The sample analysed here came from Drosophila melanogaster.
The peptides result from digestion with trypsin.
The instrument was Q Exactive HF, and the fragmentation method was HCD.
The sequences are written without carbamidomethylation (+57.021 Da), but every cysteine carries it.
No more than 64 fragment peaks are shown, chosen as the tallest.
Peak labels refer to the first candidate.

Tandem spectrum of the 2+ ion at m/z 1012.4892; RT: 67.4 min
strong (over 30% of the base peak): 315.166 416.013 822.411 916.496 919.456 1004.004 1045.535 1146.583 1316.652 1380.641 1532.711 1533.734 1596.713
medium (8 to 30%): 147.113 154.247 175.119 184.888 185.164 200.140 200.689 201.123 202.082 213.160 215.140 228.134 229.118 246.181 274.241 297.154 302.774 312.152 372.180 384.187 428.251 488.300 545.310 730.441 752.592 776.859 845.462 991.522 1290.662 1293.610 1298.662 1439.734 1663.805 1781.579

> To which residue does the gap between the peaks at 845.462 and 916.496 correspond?
The peaks are 71.034 apart, matching alanine (A) with residue mass 71.037.

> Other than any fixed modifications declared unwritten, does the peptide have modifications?
Yes; oxidation on M8.

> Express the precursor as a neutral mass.
Multiplying (m/z − 1.00728) by 2 gives a neutral mass of 2022.964 Da.

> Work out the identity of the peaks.
147.113 y1; 246.181 y2; 488.300 y4; 730.441 y6; 845.462 y7; 916.496 y8; 1045.535 y9; 1146.583 y10; 1293.610 y11; 1380.641 y12; 1596.713 y14; 201.123 b2; 315.166 b3; 428.251 b4; 1316.652 y12-CH4SO; 297.154 b3-H2O; 185.164 internal-LV-CO; 200.140 internal-NL-CO; 202.082 internal-SN; 213.160 internal-LV; 228.134 internal-NL; 229.118 internal-DL

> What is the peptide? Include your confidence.
ISNLSESM[Oxidation]TEADLEELVK (99%)